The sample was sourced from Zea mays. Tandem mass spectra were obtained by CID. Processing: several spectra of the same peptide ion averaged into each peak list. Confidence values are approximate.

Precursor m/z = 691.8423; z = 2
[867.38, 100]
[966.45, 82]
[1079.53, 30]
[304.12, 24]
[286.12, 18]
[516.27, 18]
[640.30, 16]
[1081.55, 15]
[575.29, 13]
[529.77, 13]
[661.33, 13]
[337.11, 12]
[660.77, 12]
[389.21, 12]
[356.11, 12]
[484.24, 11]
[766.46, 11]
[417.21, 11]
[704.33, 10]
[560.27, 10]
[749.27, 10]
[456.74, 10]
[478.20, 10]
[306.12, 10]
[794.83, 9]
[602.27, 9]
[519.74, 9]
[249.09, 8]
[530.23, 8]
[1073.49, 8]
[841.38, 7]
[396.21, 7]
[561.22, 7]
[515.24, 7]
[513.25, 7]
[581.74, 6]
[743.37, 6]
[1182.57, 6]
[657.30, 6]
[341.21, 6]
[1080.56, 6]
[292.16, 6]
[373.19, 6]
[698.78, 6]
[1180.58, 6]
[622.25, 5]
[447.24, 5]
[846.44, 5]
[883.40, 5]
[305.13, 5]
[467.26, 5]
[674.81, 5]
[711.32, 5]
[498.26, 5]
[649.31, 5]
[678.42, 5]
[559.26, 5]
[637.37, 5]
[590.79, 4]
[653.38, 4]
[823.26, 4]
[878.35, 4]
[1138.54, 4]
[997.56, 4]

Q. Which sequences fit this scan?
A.
  AMTIVYEQHYK	almost certain

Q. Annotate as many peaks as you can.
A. 447.24 y3; 575.29 y4; 704.33 y5; 867.38 y6; 966.45 y7; 1079.53 y8; 1180.58 y9; 590.79 y9^2+; 304.12 b3; 417.21 b4; 516.27 b5; 1073.49 b9; 292.16 y2-H2O; 286.12 b3-H2O; 498.26 b5-H2O; 661.33 b6-H2O; 389.21 a4; 305.13 b3 13C

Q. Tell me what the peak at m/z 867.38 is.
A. Peak m/z 867.38 -> y6: the last 6 residues (YEQHYK), charge 1+.